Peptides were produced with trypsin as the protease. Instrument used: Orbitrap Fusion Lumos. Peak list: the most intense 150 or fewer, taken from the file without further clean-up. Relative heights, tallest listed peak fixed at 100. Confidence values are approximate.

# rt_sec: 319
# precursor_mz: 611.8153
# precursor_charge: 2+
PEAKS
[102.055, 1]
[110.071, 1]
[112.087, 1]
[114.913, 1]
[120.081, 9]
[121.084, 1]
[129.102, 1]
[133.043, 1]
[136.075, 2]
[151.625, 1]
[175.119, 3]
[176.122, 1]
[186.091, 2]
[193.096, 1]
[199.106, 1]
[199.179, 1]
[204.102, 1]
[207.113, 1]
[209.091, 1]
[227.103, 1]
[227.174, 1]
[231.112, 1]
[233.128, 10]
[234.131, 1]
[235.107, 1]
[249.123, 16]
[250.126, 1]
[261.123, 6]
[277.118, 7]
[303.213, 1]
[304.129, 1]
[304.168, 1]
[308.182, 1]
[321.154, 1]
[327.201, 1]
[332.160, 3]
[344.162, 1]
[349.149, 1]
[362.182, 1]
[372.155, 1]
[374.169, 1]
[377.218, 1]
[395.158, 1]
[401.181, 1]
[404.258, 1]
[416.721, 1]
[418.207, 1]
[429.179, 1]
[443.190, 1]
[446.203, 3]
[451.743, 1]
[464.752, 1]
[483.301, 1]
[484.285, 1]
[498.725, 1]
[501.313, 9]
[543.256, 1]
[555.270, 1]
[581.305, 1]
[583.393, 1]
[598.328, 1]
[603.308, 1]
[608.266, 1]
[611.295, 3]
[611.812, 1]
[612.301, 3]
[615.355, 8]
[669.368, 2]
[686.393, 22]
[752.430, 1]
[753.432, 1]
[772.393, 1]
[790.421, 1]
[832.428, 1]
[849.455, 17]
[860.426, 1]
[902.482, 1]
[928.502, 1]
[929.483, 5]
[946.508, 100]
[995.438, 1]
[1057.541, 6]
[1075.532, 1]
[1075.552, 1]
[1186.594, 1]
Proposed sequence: FEPYANPTKR, probability 99%
Elemental formula: C56H83N15O16
Intensity explained: 93%
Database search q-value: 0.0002
Neutral mass: 1221.616 Da
Ions assigned:
102.055	E immonium
112.087	R-NH3 immonium
120.081	F immonium
121.084	F immonium isotope
136.075	Y immonium
175.119	y1+
176.122	y1+ isotope
199.106	internal PT
207.113	internal YA-CO
209.091	internal EP-H2O
227.103	internal EP
233.128	internal PY-CO
234.131	internal PY-CO isotope
235.107	internal YA
249.123	a2+
250.126	a2+ isotope
261.123	internal PY
277.118	b2+
303.213	y2+
308.182	y5++
327.201	internal PTK
332.160	internal PYA
349.149	internal YAN
374.169	b3+
404.258	y3+
416.721	y7-NH3++
446.203	internal PYAN
464.752	y8-H2O++
483.301	y4-H2O+
484.285	y4-NH3+
501.313	y4+
543.256	internal PYANP
598.328	y5-NH3+
608.266	b5+
611.812	parent++
615.355	y5+
669.368	y6-NH3+
686.393	y6+
832.428	y7-NH3+
849.455	y7+
928.502	y8-H2O+
929.483	y8-NH3+
946.508	y8+
1057.541	y9-H2O+
1075.552	y9+